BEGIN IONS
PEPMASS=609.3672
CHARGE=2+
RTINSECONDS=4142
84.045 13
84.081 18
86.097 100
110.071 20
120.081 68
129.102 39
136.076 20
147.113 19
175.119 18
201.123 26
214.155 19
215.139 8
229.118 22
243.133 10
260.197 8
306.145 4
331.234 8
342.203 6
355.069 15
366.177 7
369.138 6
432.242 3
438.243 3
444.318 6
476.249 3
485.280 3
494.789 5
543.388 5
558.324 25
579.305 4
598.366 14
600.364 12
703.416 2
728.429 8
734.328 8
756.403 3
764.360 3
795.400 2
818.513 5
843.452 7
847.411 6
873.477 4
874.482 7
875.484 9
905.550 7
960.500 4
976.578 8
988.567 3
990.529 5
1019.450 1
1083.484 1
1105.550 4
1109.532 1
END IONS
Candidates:
1) QLASFQVLALK [almost certain]
Mass error: +1.5 ppm | From protein: Mdm2-binding protein (Mtbp, Q8BJS8) | Neutral mass: 1216.720 Da | Order not shown by the fragments: Q1-L2, F5-Q6
Annotation:
| m/z | ion |
|---|---|
| 86.097 | Imm-L/I |
| 120.081 | Imm-F |
| 129.102 | y1-18 |
| 147.113 | y1 |
| 214.155 | a2 |
| 84.081 | Imm-K-17 |
| 84.045 | Imm-Q-17 |
| 600.364 | p-18^2+ |
| 260.197 | y2 |
| 976.578 | y9 |
| 331.234 | y3 |
| 905.550 | y8 |
| 444.318 | y4 |
| 818.513 | y7 |
| 543.388 | y5 |
| 306.145 | internal-ASF |
| 756.403 | b7-18 |
Likely interfering peptide: LDFDGLPSGIGK, 2+, precursor 609.82. Ions: b2 229.118, y6 558.324, y8 728.429, y9 843.452, y10 990.529, y11 1105.550

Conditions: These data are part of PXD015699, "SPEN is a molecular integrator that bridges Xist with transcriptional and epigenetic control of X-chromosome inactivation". Sample from Mus musculus. Sample conditions: material: nuclear extract; extract: GFP-trap immunoprecipitate. Proteins were cut into peptides with trypsin. The mass spectrometer used was Q Exactive HF-X, with HCD as the fragmentation method.